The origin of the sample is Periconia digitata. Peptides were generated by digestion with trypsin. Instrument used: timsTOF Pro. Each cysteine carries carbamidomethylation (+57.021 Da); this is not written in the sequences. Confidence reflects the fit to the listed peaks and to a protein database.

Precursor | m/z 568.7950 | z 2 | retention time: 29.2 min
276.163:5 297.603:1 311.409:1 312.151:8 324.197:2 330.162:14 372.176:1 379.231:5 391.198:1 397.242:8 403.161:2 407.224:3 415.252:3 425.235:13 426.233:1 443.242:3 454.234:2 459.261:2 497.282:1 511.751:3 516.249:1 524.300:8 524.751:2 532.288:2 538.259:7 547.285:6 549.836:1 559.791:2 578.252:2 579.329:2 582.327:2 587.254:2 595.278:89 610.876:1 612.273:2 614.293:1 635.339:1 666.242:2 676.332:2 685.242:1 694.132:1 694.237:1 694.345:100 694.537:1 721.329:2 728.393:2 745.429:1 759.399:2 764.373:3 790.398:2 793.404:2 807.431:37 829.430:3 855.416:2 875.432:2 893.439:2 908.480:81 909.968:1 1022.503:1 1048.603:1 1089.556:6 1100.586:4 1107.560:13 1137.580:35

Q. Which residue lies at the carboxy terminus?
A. R, arginine.

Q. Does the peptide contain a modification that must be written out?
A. Modifications to report: none.

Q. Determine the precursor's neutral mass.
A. It is 1135.575 Da, since (m/z − 1.00728) × 2 gives that value.

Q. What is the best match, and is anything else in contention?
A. EVTIVGFDTR
Probability correct: 99%

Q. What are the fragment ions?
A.
276.163  y2
312.151  b3-H2O
330.162  b3
391.198  y3
415.252  a4
425.235  b4-H2O
443.242  b4
524.300  b5-H2O
538.259  y4
559.791  prec-H2O++
578.252  y5-NH3
595.278  y5
676.332  y6-H2O
694.345  y6
728.393  b7-H2O
790.398  y7-NH3
807.431  y7
908.480  y8

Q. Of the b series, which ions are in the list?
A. b3 and b4.

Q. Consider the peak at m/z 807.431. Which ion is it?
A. The peak at m/z 807.431 is assigned to y7, which represents the last 7 residues (IVGFDTR), charge 1+.

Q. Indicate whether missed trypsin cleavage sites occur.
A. No missed sites.

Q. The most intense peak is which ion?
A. The ion at m/z 694.345 is y6, corresponding to the last 6 residues (VGFDTR), charge 1+.